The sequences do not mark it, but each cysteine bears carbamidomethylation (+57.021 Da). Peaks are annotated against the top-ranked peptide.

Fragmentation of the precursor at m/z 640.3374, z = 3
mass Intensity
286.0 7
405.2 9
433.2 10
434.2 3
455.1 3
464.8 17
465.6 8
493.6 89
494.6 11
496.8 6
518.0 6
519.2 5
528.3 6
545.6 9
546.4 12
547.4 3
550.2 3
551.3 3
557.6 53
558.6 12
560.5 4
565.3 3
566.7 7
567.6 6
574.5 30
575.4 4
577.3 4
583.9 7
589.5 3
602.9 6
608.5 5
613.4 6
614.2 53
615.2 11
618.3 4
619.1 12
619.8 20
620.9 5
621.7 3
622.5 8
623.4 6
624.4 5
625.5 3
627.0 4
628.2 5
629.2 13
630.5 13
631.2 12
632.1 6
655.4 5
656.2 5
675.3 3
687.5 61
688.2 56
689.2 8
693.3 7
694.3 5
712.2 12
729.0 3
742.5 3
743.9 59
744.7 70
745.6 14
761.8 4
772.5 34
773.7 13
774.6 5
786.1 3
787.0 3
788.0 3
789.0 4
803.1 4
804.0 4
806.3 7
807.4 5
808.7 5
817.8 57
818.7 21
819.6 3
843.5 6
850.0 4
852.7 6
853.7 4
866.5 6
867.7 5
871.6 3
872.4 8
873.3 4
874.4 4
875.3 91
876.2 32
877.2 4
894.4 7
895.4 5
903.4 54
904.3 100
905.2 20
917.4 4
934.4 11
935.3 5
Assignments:
* 405.2 = a_4
* 433.2 = b_4
* 434.2 = b_4 13C
* 464.8 = y_7(2+)
* 493.6 = y_8(2+)
* 545.6 = y_13(3+)
* 546.4 = b_5
* 547.4 = b_5 13C
* 557.6 = y_9(2+)
* 574.5 = b_10(2+)
* 614.2 = y_10(2+)
* 687.5 = y_11(2+)
* 693.3 = b_6
* 743.9 = y_12(2+)
* 772.5 = y_6
* 773.7 = y_6 13C
* 817.8 = y_13(2+)
* 875.3 = y_14(2+)
* 903.4 = y_15(2+)
* 934.4 = b_8
* 935.3 = b_8 13C
Proposed sequence: IGDFLM(+15.99)LQGRPCQVIR
Probability correct: 99%
Elemental formula: C83H139N25O23S2; Mass error: -0.7 ppm; Share of listed intensity explained: 48%; Backbone bonds with an ion: 10 of 15; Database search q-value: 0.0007; From protein: Woronin body major protein (LEL_07355, A0A168FM40); Observed mass: 1917.990 Da; Residues the ladder does not order: P11-R16

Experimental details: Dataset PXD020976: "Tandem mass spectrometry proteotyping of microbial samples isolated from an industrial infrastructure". Proteolysis was carried out with trypsin. Acquisition instrument: LTQ Orbitrap. Fragment m/z values are accurate only to about 0.5.